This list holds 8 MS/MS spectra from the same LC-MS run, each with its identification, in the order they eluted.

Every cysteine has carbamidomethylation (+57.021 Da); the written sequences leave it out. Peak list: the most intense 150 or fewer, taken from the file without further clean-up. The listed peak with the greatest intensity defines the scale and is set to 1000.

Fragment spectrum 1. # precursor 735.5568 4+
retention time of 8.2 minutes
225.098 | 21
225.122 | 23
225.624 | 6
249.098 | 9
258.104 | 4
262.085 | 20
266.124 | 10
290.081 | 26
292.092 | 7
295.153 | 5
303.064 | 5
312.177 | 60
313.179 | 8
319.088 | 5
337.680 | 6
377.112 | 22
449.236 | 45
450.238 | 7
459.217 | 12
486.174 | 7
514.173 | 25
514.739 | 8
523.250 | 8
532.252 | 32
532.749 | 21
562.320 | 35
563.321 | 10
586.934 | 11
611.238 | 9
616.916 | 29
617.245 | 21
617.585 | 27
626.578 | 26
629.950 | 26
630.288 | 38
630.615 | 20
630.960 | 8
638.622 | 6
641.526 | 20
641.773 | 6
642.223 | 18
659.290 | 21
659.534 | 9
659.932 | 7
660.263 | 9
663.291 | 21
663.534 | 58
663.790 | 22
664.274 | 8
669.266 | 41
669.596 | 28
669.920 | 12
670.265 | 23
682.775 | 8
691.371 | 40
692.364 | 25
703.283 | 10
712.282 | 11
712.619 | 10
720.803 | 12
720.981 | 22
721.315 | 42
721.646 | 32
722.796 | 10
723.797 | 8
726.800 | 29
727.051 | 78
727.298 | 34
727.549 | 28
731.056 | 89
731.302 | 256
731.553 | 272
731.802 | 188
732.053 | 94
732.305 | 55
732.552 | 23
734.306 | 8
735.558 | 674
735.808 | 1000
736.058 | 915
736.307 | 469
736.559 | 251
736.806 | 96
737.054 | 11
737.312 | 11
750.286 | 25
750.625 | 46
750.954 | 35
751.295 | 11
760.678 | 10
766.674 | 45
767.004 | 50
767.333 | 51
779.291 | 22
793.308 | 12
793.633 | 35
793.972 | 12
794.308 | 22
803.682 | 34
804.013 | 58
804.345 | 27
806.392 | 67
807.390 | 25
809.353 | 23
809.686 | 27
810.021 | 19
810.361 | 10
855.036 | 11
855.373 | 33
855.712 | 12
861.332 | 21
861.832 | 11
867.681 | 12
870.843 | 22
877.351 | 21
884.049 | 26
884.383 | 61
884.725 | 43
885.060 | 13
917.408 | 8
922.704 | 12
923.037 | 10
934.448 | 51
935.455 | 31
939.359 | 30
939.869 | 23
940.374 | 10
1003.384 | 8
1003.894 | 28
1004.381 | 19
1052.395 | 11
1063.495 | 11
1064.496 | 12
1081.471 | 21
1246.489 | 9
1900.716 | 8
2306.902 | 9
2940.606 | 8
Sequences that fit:
- CESHQHGSEEREEGSHEQDELHHR: 99%
Theoretical neutral mass: 2938.2033 Da | Error: -1.8 ppm | Taxon: Homo sapiens
Peak annotations:
225.098,int SH
225.122,y3++
225.624,y3++ isotope
262.085,a2+
266.124,int HQ
290.081,b2+
295.153,y2-NH3+
312.177,y2+
313.179,y2+ isotope
377.112,b3+
449.236,y3+
450.238,y3+ isotope
459.217,y7-NH3++
486.174,a4+
514.173,b4+
523.250,y8-H2O++
532.252,y8++
532.749,y8++ isotope
562.320,y4+
563.321,y4+ isotope
586.934,y14+++
629.950,y15+++
630.288,y15+++ isotope
642.223,b5+
663.291,y22++++
663.790,y11-H2O++
669.266,b11++
691.371,y5+
720.981,y18+++
721.315,y18+++ isotope
721.646,y18+++ 2nd isotope
731.056,prec-H2O++++
731.302,prec-NH3++++
731.553,prec-NH3++++ isotope
731.802,prec-NH3++++ 2nd isotope
732.053,prec-NH3++++ 3rd isotope
735.558,prec++++
735.808,prec++++ isotope
736.058,prec++++ 2nd isotope
736.307,prec++++ 3rd isotope
750.286,b19+++
750.625,b19+++ isotope
750.954,b19+++ 2nd isotope
751.295,a6+
766.674,y19+++
767.004,y19+++ isotope
767.333,y19+++ 2nd isotope
779.291,b6+
793.308,b20+++
806.392,y6+
807.390,y6+ isotope
809.353,y20+++
809.686,y20+++ isotope
810.021,y20+++ 2nd isotope
810.361,y20+++ 3rd isotope
855.036,y21+++
861.332,b15-H2O++
861.832,b15-H2O++ isotope
884.049,y22+++
884.383,y22+++ isotope
884.725,y22+++ 2nd isotope
885.060,y22+++ 3rd isotope
917.408,y7-NH3+
934.448,y7+
935.455,y7+ isotope
1003.384,b17++
1052.395,b9+
1063.495,y8+
1064.496,y8+ isotope

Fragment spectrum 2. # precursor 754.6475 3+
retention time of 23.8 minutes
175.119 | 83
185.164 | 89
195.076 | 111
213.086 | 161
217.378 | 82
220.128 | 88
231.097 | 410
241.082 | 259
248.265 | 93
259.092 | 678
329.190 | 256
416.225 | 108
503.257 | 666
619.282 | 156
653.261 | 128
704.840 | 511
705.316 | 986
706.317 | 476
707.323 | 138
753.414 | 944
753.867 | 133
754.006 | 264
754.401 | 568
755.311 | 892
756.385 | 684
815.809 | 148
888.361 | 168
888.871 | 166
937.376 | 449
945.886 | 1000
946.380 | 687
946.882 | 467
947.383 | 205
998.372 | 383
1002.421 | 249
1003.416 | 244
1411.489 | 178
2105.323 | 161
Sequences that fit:
- EELN[+0.9840]GAMEHTNSNESDSSPGR: 90%
Theoretical neutral mass: 2260.9138 Da | Error: +3.0 ppm | Taxon: Homo sapiens
Peak annotations:
175.119,y1+
231.097,a2+
241.082,b2-H2O+
259.092,b2+
329.190,y3+
416.225,y4+
503.257,y5+
705.316,y7+
706.317,y7+ isotope
707.323,y7+ 2nd isotope
888.361,y17++
945.886,y18++
946.380,y18++ isotope
946.882,y18++ 2nd isotope
947.383,y18++ 3rd isotope
1002.421,y19++

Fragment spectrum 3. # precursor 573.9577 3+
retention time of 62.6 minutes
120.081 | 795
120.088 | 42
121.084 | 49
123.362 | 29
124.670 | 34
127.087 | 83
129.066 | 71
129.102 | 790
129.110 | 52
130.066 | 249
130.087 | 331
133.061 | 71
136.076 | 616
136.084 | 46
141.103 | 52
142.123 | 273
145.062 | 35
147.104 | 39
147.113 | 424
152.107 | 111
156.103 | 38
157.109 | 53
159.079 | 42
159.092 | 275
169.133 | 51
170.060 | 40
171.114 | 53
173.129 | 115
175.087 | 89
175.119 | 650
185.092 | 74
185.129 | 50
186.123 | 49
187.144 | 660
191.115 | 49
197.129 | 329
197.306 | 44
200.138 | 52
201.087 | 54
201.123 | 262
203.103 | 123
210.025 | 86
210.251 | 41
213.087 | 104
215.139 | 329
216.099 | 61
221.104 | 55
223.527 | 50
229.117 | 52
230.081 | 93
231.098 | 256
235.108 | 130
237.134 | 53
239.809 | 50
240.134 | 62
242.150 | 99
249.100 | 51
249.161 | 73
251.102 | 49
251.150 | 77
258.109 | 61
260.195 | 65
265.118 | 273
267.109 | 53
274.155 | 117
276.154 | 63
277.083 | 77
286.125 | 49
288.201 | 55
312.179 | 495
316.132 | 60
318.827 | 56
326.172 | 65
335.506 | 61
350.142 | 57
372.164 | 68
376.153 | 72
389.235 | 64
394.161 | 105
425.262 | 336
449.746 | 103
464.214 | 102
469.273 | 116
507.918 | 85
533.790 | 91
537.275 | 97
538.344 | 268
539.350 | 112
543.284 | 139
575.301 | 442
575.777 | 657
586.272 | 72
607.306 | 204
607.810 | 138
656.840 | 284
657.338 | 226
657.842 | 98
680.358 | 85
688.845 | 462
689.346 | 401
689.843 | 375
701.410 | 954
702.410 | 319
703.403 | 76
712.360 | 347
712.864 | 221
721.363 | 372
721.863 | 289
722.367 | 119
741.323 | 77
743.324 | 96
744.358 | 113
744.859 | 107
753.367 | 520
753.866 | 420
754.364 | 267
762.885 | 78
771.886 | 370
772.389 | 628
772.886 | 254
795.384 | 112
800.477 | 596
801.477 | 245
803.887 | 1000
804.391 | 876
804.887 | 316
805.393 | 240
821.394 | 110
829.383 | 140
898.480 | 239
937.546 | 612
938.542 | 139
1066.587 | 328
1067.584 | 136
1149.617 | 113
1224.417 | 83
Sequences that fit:
- ITEYM[+15.9949]EHVYLIHR: 99%
Theoretical neutral mass: 1718.8450 Da | Error: +3.6 ppm | Taxon: Homo sapiens
Peak annotations:
136.076,imm(Y)
157.109,y1-H2O+
175.119,y1+
187.144,a2+
197.129,b2-H2O+
203.103,int TE-CO
213.087,int TE-H2O
215.139,b2+
231.098,int TE
237.134,int HV
249.100,int EH-H2O
251.150,int IH
267.109,int EH
277.083,int M[+15.9949]E
312.179,y2+
326.172,b3-H2O+
376.153,int TEY-H2O
394.161,int TEY
425.262,y3+
469.273,y7++
533.790,y8++
538.344,y4+
539.350,y4+ isotope
607.306,y9++
607.810,y9++ isotope
656.840,y10-CH4SO++
657.338,y10-CH4SO++ isotope
657.842,y10-CH4SO++ 2nd isotope
688.845,y10++
689.346,y10++ isotope
689.843,y10++ 2nd isotope
701.410,y5+
702.410,y5+ isotope
721.363,y11-CH4SO++
721.863,y11-CH4SO++ isotope
722.367,y11-CH4SO++ 2nd isotope
744.358,y11-H2O++
744.859,y11-H2O++ isotope
753.367,y11++
753.866,y11++ isotope
754.364,y11++ 2nd isotope
771.886,y12-CH4SO++
772.389,y12-CH4SO++ isotope
772.886,y12-CH4SO++ 2nd isotope
795.384,y12-NH3++
800.477,y6+
801.477,y6+ isotope
803.887,y12++
804.391,y12++ isotope
804.887,y12++ 2nd isotope
805.393,y12++ 3rd isotope
937.546,y7+
938.542,y7+ isotope
1066.587,y8+
1067.584,y8+ isotope
1149.617,y9-CH4SO+

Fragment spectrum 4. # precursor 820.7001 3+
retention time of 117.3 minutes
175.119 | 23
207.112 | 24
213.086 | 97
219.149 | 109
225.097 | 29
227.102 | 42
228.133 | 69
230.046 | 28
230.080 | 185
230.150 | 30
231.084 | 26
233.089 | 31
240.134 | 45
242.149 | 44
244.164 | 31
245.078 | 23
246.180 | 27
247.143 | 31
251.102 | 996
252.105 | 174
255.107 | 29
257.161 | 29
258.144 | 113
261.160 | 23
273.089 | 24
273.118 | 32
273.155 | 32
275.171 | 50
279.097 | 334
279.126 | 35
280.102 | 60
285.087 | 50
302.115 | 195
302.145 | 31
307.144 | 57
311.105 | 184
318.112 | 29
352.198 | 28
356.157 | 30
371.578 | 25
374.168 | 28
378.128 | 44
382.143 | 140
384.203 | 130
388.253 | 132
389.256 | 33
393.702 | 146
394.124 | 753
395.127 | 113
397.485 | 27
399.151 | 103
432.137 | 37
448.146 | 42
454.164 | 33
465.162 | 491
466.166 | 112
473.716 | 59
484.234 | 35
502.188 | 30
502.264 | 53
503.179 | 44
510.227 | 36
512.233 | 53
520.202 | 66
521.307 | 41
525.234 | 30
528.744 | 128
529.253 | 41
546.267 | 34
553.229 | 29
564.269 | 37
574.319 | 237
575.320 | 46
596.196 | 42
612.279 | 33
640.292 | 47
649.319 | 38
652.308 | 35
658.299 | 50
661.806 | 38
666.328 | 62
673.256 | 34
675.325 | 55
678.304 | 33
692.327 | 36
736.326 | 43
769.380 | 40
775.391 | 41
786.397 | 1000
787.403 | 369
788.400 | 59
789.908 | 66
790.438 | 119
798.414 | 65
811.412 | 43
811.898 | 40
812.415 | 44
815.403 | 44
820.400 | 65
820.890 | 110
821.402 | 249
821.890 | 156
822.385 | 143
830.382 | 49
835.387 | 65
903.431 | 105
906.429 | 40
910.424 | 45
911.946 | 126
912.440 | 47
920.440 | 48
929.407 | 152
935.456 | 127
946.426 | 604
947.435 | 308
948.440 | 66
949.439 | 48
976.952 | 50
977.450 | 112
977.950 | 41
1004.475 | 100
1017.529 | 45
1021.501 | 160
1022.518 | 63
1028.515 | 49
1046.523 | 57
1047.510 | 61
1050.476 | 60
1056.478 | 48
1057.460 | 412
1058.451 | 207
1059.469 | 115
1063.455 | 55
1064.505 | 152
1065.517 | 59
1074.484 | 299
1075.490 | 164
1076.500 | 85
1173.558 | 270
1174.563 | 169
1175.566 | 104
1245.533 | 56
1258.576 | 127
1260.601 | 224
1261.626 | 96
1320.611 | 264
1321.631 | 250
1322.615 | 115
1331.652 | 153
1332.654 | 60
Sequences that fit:
- DYDAMGSQTK[+43.0058]FVQCPDGELQK: 95%
- [+43.0058]-DYDAMGSQTKFVQCPDGELQK: 5%
Localization is not certain.
Theoretical neutral mass: 2459.0733 Da | Error: +2.1 ppm | Taxon: Homo sapiens
Peak annotations (first sequence):
213.086,int PD
219.149,int FV-CO
228.133,int VQ
242.149,int LQ
247.143,int FV
251.102,a2+
252.105,a2+ isotope
255.107,int GSQ-H2O
257.161,y2-H2O+
258.144,y2-NH3+
273.118,int GSQ
273.155,int TK[+43.0058]
275.171,y2+
279.097,b2+
280.102,b2+ isotope
318.112,int DAM
374.168,int GSQT
388.253,y3+
389.256,y3+ isotope
393.702,y7++
394.124,b3+
395.127,b3+ isotope
399.151,int PDGE
465.162,b4+
466.166,b4+ isotope
473.716,y8++
512.233,int PDGEL
528.744,y9-H2O++
574.319,y5+
575.320,y5+ isotope
596.196,b5+
640.292,int PDGELQ
652.308,y11-NH3++
769.380,y7-NH3+
786.397,y7+
787.403,y7+ isotope
788.400,y7+ 2nd isotope
929.407,y8-NH3+
946.426,y8+
947.435,y8+ isotope
948.440,y8+ 2nd isotope
949.439,y8+ 3rd isotope
1056.478,y9-H2O+
1057.460,y9-NH3+
1074.484,y9+
1075.490,y9+ isotope
1076.500,y9+ 2nd isotope
1173.558,y10+
1174.563,y10+ isotope
1175.566,y10+ 2nd isotope
1320.611,y11+

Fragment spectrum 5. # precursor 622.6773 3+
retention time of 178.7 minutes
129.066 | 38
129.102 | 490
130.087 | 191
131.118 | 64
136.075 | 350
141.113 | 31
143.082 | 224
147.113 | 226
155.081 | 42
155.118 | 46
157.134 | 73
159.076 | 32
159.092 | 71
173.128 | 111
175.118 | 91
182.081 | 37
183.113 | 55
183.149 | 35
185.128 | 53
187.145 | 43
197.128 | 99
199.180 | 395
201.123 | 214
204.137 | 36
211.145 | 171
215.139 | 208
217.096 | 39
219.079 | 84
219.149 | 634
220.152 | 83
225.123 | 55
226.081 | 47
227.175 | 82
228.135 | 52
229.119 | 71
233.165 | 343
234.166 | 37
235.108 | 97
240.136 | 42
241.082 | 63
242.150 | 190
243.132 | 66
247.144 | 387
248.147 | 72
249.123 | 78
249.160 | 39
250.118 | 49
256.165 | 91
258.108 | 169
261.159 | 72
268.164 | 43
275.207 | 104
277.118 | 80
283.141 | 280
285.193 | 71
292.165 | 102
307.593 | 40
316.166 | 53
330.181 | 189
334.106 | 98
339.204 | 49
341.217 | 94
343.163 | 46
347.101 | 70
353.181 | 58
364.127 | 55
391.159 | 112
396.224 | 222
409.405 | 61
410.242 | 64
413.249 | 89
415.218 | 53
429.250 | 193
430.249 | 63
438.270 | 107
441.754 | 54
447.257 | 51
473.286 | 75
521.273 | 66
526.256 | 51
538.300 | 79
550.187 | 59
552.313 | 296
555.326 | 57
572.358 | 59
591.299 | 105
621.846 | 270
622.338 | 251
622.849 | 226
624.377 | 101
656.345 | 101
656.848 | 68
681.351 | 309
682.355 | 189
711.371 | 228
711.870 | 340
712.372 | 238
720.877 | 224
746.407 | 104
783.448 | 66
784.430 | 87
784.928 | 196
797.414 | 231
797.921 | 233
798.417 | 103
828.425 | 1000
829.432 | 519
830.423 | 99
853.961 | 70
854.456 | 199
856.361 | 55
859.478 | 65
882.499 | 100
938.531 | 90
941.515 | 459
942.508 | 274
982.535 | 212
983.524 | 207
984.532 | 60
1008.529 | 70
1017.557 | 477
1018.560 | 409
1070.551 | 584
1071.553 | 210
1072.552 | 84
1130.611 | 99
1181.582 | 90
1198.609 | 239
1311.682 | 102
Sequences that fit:
- [+43.0058]-AALKQLQEIFENYKK: 98%
Theoretical neutral mass: 1865.0047 Da | Error: +2.9 ppm | Taxon: Homo sapiens
Peak annotations:
129.102,y1-H2O+
130.087,y1-NH3+
136.075,imm(Y)
147.113,y1+
275.207,y2+
391.159,int FEN
410.242,b4-NH3+
438.270,y3+
538.300,b5-NH3+
552.313,y4+
555.326,b5+
591.299,y9-NH3++
656.345,y10++
656.848,y10++ isotope
681.351,y5+
682.355,y5+ isotope
711.371,y11-H2O++
711.870,y11-NH3++
712.372,y11-NH3++ isotope
784.430,y12++
828.425,y6+
829.432,y6+ isotope
941.515,y7+
1070.551,y8+
1071.553,y8+ isotope
1072.552,y8+ 2nd isotope
1181.582,y9-NH3+
1198.609,y9+
1311.682,y10+

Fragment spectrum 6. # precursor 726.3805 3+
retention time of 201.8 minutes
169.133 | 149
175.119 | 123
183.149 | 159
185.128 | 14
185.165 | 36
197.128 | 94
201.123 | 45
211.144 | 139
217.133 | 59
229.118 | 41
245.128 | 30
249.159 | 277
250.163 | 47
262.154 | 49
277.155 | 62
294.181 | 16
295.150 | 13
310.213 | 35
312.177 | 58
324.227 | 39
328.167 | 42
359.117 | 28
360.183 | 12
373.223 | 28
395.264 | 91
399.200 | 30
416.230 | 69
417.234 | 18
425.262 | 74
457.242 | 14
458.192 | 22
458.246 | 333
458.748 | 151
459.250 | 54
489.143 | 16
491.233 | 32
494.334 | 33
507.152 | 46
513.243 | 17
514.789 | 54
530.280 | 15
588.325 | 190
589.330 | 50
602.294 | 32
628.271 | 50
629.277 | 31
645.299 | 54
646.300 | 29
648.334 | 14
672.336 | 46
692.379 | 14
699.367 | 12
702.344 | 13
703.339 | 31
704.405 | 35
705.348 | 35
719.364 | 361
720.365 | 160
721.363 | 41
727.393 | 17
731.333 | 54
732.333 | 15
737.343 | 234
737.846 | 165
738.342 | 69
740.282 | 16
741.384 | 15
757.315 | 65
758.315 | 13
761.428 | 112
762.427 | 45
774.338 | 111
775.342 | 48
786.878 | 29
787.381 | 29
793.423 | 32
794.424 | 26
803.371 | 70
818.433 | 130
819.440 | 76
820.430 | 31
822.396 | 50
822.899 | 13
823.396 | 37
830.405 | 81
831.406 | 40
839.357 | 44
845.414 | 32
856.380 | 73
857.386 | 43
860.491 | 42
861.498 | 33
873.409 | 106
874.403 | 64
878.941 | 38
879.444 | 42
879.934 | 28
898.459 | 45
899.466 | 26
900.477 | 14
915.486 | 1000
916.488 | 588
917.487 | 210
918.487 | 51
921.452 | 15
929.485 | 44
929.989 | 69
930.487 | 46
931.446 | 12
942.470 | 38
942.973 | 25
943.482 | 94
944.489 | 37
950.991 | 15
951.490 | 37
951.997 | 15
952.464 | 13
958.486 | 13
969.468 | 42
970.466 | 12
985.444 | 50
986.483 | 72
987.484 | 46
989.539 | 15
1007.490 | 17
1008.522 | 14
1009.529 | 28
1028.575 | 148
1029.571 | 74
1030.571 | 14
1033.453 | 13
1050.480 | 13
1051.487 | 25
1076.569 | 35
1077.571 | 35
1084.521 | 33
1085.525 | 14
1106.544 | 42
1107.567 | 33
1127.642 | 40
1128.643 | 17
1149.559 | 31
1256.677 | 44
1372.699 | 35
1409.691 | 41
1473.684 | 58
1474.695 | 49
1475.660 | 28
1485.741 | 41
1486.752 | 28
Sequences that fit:
- [+43.0058]-LYPFKNDEVLPVMYIHR: 99%
Theoretical neutral mass: 2176.1139 Da | Error: +2.6 ppm | Taxon: Homo sapiens
Peak annotations:
169.133,int PV-CO
175.119,y1+
183.149,int LP-CO
197.128,int PV
201.123,int EV-CO
211.144,int LP
217.133,int PF-CO
229.118,int EV
245.128,int PF
249.159,int YI-CO
250.163,int YI-CO isotope
277.155,int YI
295.150,y2-NH3+
310.213,int VLP
312.177,y2+
328.167,int PVM
359.117,int NDE
360.183,y5++
373.223,int PFK
399.200,b3-H2O+
425.262,y3+
458.246,y7++
458.748,y7++ isotope
459.250,y7++ 2nd isotope
491.233,int PVMY
514.789,y8++
588.325,y4+
589.330,y4+ isotope
602.294,int PFKND
692.379,b5+
702.344,y5-NH3+
719.364,y5+
720.365,y5+ isotope
721.363,y5+ 2nd isotope
731.333,int PFKNDE
732.333,int PFKNDE isotope
818.433,y6+
819.440,y6+ isotope
898.459,y7-NH3+
899.466,y7-NH3+ isotope
900.477,y7-NH3+ 2nd isotope
915.486,y7+
916.488,y7+ isotope
917.487,y7+ 2nd isotope
918.487,y7+ 3rd isotope
921.452,b7+
929.485,y15++
929.989,y15++ isotope
930.487,y15++ 2nd isotope
1028.575,y8+
1029.571,y8+ isotope
1030.571,y8+ 2nd isotope
1033.453,b8-NH3+
1050.480,b8+
1127.642,y9+
1128.643,y9+ isotope
1149.559,b9+
1256.677,y10+
1485.741,y12+
1486.752,y12+ isotope

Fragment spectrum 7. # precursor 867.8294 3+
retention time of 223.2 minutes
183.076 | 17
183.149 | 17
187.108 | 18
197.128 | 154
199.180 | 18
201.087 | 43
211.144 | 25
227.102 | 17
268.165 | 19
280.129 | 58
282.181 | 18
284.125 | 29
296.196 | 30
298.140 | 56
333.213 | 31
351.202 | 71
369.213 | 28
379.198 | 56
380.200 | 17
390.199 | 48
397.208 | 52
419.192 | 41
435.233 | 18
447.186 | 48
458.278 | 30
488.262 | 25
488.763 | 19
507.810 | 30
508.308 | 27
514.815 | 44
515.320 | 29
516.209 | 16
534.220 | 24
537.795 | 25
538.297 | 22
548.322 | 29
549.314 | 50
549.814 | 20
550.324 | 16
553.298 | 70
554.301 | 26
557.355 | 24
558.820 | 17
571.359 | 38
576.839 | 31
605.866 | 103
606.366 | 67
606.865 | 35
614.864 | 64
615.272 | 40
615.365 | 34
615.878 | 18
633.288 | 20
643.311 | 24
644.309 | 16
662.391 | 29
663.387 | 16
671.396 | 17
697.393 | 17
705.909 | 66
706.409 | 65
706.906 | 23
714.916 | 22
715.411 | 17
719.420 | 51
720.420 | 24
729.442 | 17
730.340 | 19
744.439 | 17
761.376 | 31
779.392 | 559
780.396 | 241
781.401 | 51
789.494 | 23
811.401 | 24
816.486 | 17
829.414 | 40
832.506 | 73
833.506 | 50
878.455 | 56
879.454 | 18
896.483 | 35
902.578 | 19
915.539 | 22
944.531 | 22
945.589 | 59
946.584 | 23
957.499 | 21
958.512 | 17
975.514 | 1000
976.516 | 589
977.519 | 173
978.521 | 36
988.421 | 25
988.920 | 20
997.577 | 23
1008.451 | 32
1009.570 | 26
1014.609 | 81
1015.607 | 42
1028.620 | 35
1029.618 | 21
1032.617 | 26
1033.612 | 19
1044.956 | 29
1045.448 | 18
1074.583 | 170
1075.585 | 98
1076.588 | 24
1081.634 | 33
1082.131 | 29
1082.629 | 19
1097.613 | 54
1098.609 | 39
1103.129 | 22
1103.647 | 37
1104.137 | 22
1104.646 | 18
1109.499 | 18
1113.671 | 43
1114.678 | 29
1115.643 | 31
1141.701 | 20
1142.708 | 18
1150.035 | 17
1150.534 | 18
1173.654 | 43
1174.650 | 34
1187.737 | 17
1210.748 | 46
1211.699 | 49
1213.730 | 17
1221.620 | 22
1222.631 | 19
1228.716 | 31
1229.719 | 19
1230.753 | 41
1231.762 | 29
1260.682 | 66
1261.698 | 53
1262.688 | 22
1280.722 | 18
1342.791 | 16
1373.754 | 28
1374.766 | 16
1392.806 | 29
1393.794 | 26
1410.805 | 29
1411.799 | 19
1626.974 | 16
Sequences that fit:
- EAPVPSLHLK[+43.0058]LLSVVPVPEGYSVK: 99%
Theoretical neutral mass: 2600.4578 Da | Error: +3.3 ppm | Taxon: Homo sapiens
Peak annotations:
183.076,b2-H2O+
187.108,int SV
197.128,int PV
201.087,b2+
227.102,int PE
268.165,int APV
280.129,b3-H2O+
284.125,int PEG
296.196,int VVP
298.140,b3+
333.213,y3+
369.213,a4+
379.198,b4-H2O+
380.200,b4-H2O+ isotope
390.199,y7++
397.208,b4+
435.233,int PSLH
447.186,int PEGY
488.262,y9++
488.763,y9++ isotope
534.220,int PEGYS
537.795,y10++
538.297,y10++ isotope
548.322,int PSLHL
549.314,b10-H2O++
549.814,b10-H2O++ isotope
553.298,y5+
554.301,y5+ isotope
614.864,b11++
615.365,b11++ isotope
633.288,int PEGYSV
643.311,int PVPEGY
644.309,int PVPEGY isotope
662.391,b12-H2O++
671.396,b12++
705.909,b13-H2O++
706.409,b13-H2O++ isotope
706.906,b13-H2O++ 2nd isotope
714.916,b13++
715.411,b13++ isotope
719.420,int PSLHLK[+43.0058]
720.420,int PSLHLK[+43.0058] isotope
761.376,y7-H2O+
779.392,y7+
780.396,y7+ isotope
781.401,y7+ 2nd isotope
878.455,y8+
879.454,y8+ isotope
944.531,b9+
957.499,y9-H2O+
975.514,y9+
976.516,y9+ isotope
977.519,y9+ 2nd isotope
978.521,y9+ 3rd isotope
1074.583,y10+
1075.585,y10+ isotope
1076.588,y10+ 2nd isotope
1097.613,b10-H2O+
1098.609,b10-H2O+ isotope
1103.129,y20++
1173.654,y11+
1174.650,y11+ isotope
1228.716,b11+
1229.719,b11+ isotope
1260.682,y12+
1373.754,y13+
1374.766,y13+ isotope
1410.805,b13-H2O+
1411.799,b13-H2O+ isotope
1626.974,b15+

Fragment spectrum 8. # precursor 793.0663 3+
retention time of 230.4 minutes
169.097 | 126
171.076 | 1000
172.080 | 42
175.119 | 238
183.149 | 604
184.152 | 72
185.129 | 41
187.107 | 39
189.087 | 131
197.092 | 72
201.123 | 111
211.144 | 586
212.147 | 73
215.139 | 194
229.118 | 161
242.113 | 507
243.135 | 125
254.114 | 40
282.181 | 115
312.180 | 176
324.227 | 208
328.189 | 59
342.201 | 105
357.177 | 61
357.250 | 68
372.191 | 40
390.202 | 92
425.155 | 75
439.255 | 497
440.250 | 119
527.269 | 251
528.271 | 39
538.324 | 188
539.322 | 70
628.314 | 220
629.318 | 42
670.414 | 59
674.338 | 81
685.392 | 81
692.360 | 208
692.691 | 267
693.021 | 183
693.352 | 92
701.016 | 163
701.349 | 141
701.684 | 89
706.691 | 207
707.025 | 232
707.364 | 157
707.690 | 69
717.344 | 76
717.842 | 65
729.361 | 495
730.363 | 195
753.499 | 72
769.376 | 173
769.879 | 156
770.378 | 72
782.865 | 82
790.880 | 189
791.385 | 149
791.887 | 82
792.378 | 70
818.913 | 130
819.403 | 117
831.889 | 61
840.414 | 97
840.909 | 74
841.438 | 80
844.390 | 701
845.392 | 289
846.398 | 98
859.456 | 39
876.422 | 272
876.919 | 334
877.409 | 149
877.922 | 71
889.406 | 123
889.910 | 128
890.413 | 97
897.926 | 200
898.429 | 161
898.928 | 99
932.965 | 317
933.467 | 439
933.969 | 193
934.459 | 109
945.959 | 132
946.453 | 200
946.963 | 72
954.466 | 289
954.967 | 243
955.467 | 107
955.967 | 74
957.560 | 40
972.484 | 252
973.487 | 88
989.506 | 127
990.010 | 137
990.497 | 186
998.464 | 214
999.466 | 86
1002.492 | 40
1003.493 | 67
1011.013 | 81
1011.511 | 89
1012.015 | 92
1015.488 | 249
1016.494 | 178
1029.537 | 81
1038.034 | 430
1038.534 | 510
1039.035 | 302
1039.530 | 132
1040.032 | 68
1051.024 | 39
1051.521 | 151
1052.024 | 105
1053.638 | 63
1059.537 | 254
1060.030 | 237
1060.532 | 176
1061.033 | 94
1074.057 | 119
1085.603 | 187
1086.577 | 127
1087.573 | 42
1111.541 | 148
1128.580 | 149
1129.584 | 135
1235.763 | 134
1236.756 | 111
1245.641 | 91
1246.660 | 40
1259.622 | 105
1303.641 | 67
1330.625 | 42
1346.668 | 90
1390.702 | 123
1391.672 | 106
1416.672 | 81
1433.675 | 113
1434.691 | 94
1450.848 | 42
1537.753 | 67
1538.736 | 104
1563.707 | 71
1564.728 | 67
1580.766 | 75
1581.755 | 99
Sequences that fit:
- STAPLLDVFSSMLK[+43.0058]DTTSQHR: 99%
Theoretical neutral mass: 2376.1744 Da | Error: +1.1 ppm | Taxon: Homo sapiens
Peak annotations:
169.097,int AP
171.076,b2-H2O+
172.080,b2-H2O+ isotope
175.119,y1+
183.149,int PL-CO
184.152,int PL-CO isotope
189.087,b2+
201.123,int LD-CO
211.144,int PL
212.147,int PL isotope
229.118,int LD
242.113,b3-H2O+
282.181,int APL
312.180,y2+
324.227,int PLL
328.189,int LDV
342.201,int LLD
357.177,b4+
439.255,int PLLD
527.269,y4+
528.271,y4+ isotope
538.324,int PLLDV
628.314,y5+
629.318,y5+ isotope
685.392,int PLLDVF
706.691,y18+++
707.025,y18+++ isotope
707.364,y18+++ 2nd isotope
717.344,y12++
717.842,y12++ isotope
729.361,y6+
730.363,y6+ isotope
790.880,y13++
791.385,y13++ isotope
791.887,y13++ 2nd isotope
831.889,y14-NH3++
840.414,y14++
840.909,y14++ isotope
844.390,y7+
845.392,y7+ isotope
846.398,y7+ 2nd isotope
889.406,y15-NH3++
889.910,y15-NH3++ isotope
890.413,y15-NH3++ 2nd isotope
897.926,y15++
898.429,y15++ isotope
898.928,y15++ 2nd isotope
945.959,y16-NH3++
946.453,y16-NH3++ isotope
954.466,y16++
954.967,y16++ isotope
955.467,y16++ 2nd isotope
955.967,y16++ 3rd isotope
998.464,y8-NH3+
999.466,y8-NH3+ isotope
1002.492,y17-NH3++
1011.013,y17++
1011.511,y17++ isotope
1012.015,y17++ 2nd isotope
1015.488,y8+
1016.494,y8+ isotope
1051.024,y18-NH3++
1059.537,y18++
1060.030,y18++ isotope
1060.532,y18++ 2nd isotope
1061.033,y18++ 3rd isotope
1111.541,y9-NH3+
1128.580,y9+
1129.584,y9+ isotope
1259.622,y10+
1346.668,y11+
1416.672,y12-NH3+
1433.675,y12+
1563.707,y13-NH3+
1580.766,y13+

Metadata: Sample organism: Homo sapiens. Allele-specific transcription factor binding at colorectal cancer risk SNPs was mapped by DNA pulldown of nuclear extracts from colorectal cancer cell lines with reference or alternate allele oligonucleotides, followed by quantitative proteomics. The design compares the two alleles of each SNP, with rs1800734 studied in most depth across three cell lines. The sample: strain: LoVo. The digest was prepared with trypsin. Fragmentation technique: HCD.